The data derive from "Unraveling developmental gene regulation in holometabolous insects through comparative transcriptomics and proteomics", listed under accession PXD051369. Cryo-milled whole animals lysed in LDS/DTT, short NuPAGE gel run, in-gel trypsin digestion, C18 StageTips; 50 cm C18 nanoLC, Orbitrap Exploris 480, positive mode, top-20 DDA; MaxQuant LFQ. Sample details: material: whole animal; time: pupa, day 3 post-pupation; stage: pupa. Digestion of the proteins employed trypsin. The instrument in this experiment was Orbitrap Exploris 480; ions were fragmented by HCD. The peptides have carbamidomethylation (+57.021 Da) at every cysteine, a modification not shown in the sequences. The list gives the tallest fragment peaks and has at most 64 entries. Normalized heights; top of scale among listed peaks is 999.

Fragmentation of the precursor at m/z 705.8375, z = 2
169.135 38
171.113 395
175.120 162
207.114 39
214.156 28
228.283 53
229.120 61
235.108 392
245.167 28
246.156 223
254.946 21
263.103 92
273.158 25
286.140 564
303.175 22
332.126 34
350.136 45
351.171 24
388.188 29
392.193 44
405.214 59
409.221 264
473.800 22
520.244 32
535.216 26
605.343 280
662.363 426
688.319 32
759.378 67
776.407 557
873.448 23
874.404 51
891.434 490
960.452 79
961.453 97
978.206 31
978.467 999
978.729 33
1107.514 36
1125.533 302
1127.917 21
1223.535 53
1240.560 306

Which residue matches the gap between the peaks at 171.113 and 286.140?
The observed gap, 115.027, agrees with the residue mass of aspartate (D), 115.027.

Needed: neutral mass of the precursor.
The expression (m/z − 1.00728) × 2 evaluates to 1409.660 Da.

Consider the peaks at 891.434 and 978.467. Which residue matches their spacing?
Delta = 87.033; match: serine (S) (residue mass 87.032).

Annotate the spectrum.
y1 +R (175.120); y2 +A (246.156); y3 +Y (409.221); y5 +PV (605.343); y6 +G (662.363); y7 +N (776.407); y8 +D (891.434); y9 +S (978.467); y10 +F (1125.533); y11 +D (1240.560); b2 +GL (171.113); b3 +D (286.140); b5 +FS (520.244); y3-NH3 (392.193); y7-NH3 (759.378); y8-NH3 (874.404); y9-H2O (960.452); y10-H2O (1107.514); y11-NH3 (1223.535); int. FS-CO (207.114); int. LD (229.120); int. FS (235.108); int. DF (263.103); int. DFS-H2O (332.126); int. DFS (350.136)

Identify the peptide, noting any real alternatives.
{"GLDFSDNGPVYAR": "high"}

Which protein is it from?
Phenoloxidase subunit 2 (Q27452), residues 466 to 478; it is shared, with other genes numbering 2.

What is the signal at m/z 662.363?
m/z 662.363 corresponds to y6, i.e. the last 6 residues (GPVYAR), charge 1+.